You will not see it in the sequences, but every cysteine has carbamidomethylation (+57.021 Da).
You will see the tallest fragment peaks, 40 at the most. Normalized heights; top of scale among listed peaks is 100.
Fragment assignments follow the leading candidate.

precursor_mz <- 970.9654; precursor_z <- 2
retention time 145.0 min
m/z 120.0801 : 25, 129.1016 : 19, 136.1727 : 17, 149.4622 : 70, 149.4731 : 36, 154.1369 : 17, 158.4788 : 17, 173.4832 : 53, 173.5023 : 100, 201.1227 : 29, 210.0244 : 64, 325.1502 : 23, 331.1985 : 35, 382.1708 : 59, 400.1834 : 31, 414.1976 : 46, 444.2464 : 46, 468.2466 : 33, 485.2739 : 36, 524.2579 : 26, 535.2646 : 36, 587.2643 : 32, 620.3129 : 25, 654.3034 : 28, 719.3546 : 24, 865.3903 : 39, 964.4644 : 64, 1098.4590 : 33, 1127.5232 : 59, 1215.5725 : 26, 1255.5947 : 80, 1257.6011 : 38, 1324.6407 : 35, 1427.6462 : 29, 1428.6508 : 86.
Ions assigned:
y4 535.2646
y7 +CVA 865.3903
y8 +V 964.4644
y9 +Y 1127.5232
y10 +Q 1255.5947
b6 587.2643
What it could be:
- ASDAELVQYVCVAVCTR: 90%
Monoisotopic mass: 1939.9132 Da
Intensity explained: 22%
Protein's organism: Mus musculus
Observed mass: 1939.916 Da
Order not shown by the fragments: A1-L6, C11-A13, V14-R17

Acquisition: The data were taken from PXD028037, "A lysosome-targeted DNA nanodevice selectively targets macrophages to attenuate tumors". The biological material was derived from Mus musculus. Digestion protease: trypsin. Instrument = Orbitrap Fusion Lumos; fragmentation = HCD.